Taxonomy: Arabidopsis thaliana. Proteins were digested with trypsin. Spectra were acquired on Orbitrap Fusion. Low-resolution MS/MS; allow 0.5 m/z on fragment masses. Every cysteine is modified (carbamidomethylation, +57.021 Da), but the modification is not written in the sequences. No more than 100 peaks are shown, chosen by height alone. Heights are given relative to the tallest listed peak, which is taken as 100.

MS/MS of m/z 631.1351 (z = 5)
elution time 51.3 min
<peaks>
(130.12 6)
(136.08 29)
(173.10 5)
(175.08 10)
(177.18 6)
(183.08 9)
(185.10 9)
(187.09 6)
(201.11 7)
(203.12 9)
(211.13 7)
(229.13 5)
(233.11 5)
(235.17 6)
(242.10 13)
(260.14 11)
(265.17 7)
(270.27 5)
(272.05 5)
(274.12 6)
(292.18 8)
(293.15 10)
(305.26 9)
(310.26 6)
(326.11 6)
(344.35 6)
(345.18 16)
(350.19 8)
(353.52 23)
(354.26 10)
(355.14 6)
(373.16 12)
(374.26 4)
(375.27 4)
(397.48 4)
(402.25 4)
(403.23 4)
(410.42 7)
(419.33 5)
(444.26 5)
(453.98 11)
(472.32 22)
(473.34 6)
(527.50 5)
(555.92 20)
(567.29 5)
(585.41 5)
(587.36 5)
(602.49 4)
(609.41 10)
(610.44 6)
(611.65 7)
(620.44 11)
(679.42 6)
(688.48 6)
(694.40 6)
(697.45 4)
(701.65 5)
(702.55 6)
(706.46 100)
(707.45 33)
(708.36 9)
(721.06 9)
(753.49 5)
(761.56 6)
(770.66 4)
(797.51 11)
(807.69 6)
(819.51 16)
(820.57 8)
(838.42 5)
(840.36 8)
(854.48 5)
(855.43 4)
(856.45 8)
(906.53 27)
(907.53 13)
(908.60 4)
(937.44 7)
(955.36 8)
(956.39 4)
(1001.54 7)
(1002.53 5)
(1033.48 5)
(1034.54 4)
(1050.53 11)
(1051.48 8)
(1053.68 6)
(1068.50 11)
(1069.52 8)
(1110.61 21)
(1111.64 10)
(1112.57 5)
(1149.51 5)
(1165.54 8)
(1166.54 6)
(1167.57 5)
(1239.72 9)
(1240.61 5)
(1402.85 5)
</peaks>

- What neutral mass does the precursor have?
  Computed: 3150.639 Da. Method: (m/z − 1.00728) × 5.

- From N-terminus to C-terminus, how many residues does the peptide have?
  Peptide length = 30 residues.

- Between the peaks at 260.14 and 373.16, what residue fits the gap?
  The match is leucine or isoleucine (L/I): gap 113.02, residue mass 113.08.

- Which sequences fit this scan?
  {"TTGIVLDSGDGVSHTVPIYEGFSLPHAILR": "fairly high, 90%", "TTGIVLDSGDGVSHTVPIYEGYALPHAILR": "very low, 5%"}
More than one sequence is compatible with the scan.

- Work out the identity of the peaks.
  Imm-Y at 136.08, y1 at 175.08, b2-H2O at 185.10, y3++ at 201.11, b2 at 203.12, b3-H2O at 242.10, b3 at 260.14, b6++ at 293.15, y5++ at 305.26, a4 at 345.18, b4 at 373.16, y8++ at 453.98, y4 at 472.32, y4 13C at 473.34, y10++ at 555.92, b6 at 585.41, y5 at 609.41, y11++ at 620.44, y6 at 706.46, y6 13C at 707.45, b15++ at 721.06, y7 at 819.51, y7 13C at 820.57, y8 at 906.53, y8 13C at 907.53, y9 at 1053.68, y19++ at 1068.50, y10 at 1110.61, y10 13C at 1111.64, y11 at 1239.72, y11 13C at 1240.61, y12 at 1402.85

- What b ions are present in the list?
  b2, b3, b4, b6 and b15.

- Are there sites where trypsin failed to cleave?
  There are none.

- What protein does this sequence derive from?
  Actin-8 (ACT8, Q96293), residues 150 to 179 (shared; other genes: 4).

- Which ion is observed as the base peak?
  m/z 706.46, ion y6, the last 6 residues (PHAILR), charge 1+.